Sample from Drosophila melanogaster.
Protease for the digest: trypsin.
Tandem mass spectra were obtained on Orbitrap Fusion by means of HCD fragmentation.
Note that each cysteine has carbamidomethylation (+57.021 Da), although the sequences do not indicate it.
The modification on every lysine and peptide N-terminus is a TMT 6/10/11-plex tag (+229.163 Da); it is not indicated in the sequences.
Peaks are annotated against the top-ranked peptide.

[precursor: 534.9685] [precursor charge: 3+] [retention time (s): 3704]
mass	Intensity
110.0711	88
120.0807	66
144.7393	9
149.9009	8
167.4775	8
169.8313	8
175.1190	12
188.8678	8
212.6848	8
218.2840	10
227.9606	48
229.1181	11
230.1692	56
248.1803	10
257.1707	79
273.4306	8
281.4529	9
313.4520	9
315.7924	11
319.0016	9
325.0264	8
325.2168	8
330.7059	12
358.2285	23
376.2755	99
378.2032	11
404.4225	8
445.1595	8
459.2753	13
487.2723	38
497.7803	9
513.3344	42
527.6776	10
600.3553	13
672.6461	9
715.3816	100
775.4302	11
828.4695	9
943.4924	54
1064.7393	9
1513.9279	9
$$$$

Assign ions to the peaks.
- imm. H, 110.0711
- imm. F, 120.0807
- internal-LD, 229.1181
- tag ion, 230.1692
- y2++, 257.1707
- y3++, 330.7059
- b1+, 358.2285
- y1+, 376.2755
- a2+, 459.2753
- b2+, 487.2723
- y2+, 513.3344
- b3+, 600.3553
- b4+, 715.3816
- y4+, 775.4302
- b5+, 828.4695
- b6+, 943.4924

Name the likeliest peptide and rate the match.
QELDIDFHK [99%]